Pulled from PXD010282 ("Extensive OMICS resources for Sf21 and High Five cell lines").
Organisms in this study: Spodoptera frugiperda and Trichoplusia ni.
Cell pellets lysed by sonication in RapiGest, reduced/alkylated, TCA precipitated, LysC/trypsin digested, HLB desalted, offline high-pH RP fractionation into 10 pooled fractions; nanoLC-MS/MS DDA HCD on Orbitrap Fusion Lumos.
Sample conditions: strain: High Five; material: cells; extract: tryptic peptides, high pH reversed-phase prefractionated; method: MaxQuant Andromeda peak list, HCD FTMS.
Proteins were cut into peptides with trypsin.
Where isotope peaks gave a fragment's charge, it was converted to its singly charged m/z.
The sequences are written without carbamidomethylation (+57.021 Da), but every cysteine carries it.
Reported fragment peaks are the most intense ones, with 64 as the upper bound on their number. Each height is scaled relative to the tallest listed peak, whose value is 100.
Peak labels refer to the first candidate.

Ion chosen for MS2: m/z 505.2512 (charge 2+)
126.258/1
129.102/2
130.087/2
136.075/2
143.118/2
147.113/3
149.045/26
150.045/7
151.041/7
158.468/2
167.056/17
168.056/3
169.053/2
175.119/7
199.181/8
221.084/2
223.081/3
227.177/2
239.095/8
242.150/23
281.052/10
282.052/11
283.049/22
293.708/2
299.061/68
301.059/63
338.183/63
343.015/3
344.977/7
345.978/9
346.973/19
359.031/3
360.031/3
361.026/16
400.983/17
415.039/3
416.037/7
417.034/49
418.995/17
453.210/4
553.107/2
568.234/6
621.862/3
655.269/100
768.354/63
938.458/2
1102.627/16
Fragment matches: 175.119: y1 +R, 338.183: y2 +Y, 453.210: y3 +D, 568.234: y4 +D, 655.269: y5 +S, 768.354: y6 +I, 938.458: y8 +GL, 242.150: b3 +AGL, 136.075: imm Y
Sequences that fit:
- AGLISDDYR (99%)
Elemental formula: C43H68N12O16; Calculated mass: 1008.4876 Da; Error: +0.2 ppm; Explained intensity: 38%; Bonds covered: 7 of 8; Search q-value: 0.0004; Measured neutral mass: 1008.488 Da